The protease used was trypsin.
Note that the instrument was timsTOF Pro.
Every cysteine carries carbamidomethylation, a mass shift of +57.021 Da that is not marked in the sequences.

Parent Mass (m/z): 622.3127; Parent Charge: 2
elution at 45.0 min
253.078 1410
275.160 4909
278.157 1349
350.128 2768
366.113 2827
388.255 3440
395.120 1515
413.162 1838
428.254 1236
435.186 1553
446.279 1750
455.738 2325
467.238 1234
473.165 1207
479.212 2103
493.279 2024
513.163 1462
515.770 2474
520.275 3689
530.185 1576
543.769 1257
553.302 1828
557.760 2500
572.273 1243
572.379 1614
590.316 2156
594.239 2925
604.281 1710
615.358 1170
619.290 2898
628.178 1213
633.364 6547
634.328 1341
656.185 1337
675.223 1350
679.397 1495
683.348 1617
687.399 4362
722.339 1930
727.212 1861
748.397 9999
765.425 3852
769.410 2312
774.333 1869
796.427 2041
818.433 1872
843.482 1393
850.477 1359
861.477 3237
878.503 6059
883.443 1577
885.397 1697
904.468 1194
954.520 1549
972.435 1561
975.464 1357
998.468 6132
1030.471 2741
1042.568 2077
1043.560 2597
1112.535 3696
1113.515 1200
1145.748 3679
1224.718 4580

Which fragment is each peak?
479.21	b4
520.28	int. YLDK
594.24	b5
633.36	y5-17
722.34	b6
748.40	y6-17
765.43	y6
861.48	y7-17
878.50	y7
885.40	b7
998.47	b8
1112.54	b9

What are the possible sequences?
SDYLDKYLNI
P(correct): 99%
Close rivals: none

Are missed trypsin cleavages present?
Yes; the enzyme missed 1, after K6.

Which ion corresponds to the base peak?
The signal at m/z 748.397 corresponds to y6-17, namely the last 6 residues (DKYLNI), charge 1+ after loss of ammonia.